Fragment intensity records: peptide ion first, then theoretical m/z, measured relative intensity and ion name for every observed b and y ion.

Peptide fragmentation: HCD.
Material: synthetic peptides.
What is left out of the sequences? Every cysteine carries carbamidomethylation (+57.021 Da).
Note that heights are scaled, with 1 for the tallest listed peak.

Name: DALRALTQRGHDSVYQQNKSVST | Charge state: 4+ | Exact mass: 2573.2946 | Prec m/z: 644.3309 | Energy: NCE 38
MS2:
120.066 0.545 [y(1)]
187.071 0.074 [b(2)]
207.098 0.278 [y(2)]
407.227 0.059 [b(11)^3]
445.569 0.367 [b(12)^3]
446.230 0.039 [y(8)^2]
456.257 0.051 [b(4)]
474.580 0.406 [b(13)^3]
513.296 0.053 [b(9)^2]
521.293 0.062 [y(5)]
541.807 0.053 [b(10)^2]
604.643 0.030 [b(16)^3]
610.336 0.329 [b(11)^2]
635.336 0.113 [y(6)]
640.378 0.035 [b(6)]
647.329 0.034 [b(17)^3]
667.850 1.000 [b(12)^2]
685.344 0.051 [b(18)^3]
711.366 0.694 [b(13)^2]
757.053 0.091 [b(20)^3]
760.900 0.469 [b(14)^2]
763.394 0.069 [y(7)]
820.430 0.043 [y(22)^3]
842.432 0.348 [b(15)^2]
869.484 0.043 [b(8)]
906.461 0.210 [b(16)^2]
970.490 0.107 [b(17)^2]
1027.512 0.149 [b(18)^2]
//

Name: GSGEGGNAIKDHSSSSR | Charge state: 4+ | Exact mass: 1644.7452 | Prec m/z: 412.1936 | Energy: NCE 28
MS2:
145.061 0.271 [b(2)]
436.215 0.119 [y(4)]
436.217 0.119 [b(10)^2]
439.216 0.604 [y(13)^3]
452.218 0.194 [y(8)^2]
482.231 0.116 [y(14)^3]
501.238 0.509 [y(15)^3]
508.760 0.197 [y(9)^2]
523.247 0.200 [y(5)]
544.278 0.168 [y(10)^2]
601.300 0.106 [y(11)^2]
629.810 0.146 [y(12)^2]
658.321 1.000 [y(13)^2]
775.333 0.093 [y(7)]
903.428 0.083 [y(8)]
//

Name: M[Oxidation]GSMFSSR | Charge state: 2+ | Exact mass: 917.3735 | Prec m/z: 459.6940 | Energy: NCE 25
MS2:
175.119 0.314 [y(1)]
205.064 0.819 [b(2)]
248.629 0.038 [y(4)^2]
262.151 0.174 [y(2)]
292.096 0.272 [b(3)]
314.150 0.081 [y(5)^2]
349.183 0.766 [y(3)]
496.251 1.000 [y(4)]
627.292 0.798 [y(5)]
714.324 0.612 [y(6)]
771.345 0.609 [y(7)]
//